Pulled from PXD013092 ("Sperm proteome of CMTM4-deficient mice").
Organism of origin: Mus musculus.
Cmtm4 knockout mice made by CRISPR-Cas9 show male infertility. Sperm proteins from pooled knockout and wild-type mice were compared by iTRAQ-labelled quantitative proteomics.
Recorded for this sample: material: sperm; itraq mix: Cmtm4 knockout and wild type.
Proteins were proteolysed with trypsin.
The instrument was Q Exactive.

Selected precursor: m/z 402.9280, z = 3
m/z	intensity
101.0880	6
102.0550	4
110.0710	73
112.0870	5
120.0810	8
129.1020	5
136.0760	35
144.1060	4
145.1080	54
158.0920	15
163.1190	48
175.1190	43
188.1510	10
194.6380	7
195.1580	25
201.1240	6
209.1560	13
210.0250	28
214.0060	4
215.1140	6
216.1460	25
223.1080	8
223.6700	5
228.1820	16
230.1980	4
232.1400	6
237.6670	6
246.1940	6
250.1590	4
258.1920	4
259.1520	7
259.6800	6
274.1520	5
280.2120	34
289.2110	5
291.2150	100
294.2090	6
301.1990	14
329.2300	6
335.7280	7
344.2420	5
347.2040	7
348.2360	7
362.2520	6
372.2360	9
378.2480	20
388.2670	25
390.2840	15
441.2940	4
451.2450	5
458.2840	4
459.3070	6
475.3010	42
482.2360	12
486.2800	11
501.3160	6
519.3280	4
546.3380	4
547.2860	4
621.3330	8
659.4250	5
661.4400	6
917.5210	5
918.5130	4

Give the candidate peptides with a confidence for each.
(+144.10)-K(+144.10)GLTEVK(+144.10) 90%

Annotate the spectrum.
- 102.06: immonium E
- 145.11: intact tag
- 209.16: b1(2+)
- 237.67: b2(2+)
- 291.22: y1
- 294.21: b3(2+)
- 335.73: b4-H2O(2+)
- 390.28: y2
- 501.32: y3-H2O
- 519.33: y3

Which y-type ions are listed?
y1, y2 and y3.

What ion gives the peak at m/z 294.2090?
The ion at m/z 294.2090 is b3(2+), corresponding to the first 3 residues (KGL), charge 2+.

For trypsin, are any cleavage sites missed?
The sequence shows 1: after K1.